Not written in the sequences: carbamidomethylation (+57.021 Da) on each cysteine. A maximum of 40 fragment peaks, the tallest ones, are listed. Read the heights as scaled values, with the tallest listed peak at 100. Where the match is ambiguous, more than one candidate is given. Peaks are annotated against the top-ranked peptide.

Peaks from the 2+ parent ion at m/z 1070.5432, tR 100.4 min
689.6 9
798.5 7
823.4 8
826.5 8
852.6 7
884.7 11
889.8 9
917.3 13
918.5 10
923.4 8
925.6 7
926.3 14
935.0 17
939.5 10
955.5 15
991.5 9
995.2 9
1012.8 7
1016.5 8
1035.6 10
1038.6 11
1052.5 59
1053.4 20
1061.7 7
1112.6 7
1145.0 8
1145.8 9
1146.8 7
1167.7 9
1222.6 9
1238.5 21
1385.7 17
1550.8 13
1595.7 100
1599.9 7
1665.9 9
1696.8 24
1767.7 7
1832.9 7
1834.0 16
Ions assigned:
- 689.6: y6
- 852.6: y7 +Y
- 923.4: y8 +A
- 1038.6: y9 +D
- 1167.7: y10 +E
- 1238.5: y11 +A
- 1385.7: y12 +F
- 1595.7: y14 +PL
- 798.5: y14^2
- 1696.8: y15 +T
- 1767.7: y16 +A
- 935.0: y17^2 +T
- 991.5: y18^2 +I
- 955.5: b10-H2O
- 884.7: y16^2 or b9-H2O
- 1061.7: precursor-H2O^2
Candidates, best first:
1. SAITATPLFAEDAYSNLLDK	very high
Formula: C96H150N22O33
Calculated mass: 2139.0736 Da
Backbone bonds with an ion: 12 of 19
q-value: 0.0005
Protein: DNA repair/transcription protein MET18/MMS19 (MET18, P40469)
Protein positions: 249-268
Taxon: Saccharomyces cerevisiae
Measured neutral mass: 2139.072 Da
Order not shown by the fragments: S1-A2, P7-L8, S15-K20

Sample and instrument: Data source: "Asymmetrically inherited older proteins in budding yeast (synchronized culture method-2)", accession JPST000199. Sample from Saccharomyces cerevisiae. The sample: run type: fraction series; material: daughter cells; time: one synchronized cell cycle from virgin G1 cells; fraction: 3. The proteins underwent trypsin digestion. The instrument was LTQ Orbitrap. MS2 resolution: low (0.5 m/z tolerance).